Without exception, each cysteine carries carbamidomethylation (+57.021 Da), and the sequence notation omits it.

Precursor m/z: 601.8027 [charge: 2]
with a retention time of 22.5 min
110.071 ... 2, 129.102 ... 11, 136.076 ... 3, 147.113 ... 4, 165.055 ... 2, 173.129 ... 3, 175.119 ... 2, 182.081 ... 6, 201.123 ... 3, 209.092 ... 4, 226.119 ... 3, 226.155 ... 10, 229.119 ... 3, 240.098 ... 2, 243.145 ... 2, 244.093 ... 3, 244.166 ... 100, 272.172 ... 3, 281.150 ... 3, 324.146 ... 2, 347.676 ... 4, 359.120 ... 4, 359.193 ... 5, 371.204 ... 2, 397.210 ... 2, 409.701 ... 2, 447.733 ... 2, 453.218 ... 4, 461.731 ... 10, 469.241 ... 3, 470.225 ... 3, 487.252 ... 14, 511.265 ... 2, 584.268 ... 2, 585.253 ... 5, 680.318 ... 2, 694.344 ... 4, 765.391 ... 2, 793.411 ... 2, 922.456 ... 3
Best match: NKQWHVEVY
Posterior probability: 0.99
Modified residues: none; Formula: C56H79N15O15; Measured neutral mass: 1201.591 Da
Assignments:
461.731,b(7)^2
182.081,y(1)
453.218,b(7)-NH3^2
347.676,b(5)^2
694.344,b(5)
136.076,imm. Y
226.119,b(2)-NH3
922.456,b(7)
281.150,y(2)
397.210,b(6)^2
793.411,b(6)
511.265,b(8)^2
243.145,b(2)
110.071,imm. H
371.204,b(3)

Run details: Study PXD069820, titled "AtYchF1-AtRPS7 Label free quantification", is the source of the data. Sample source (organism): Arabidopsis thaliana. Experimental condition: material: whole seedlings; time: 11 days old. Digestion protease: trypsin. Setup: Orbitrap Fusion Lumos, HCD.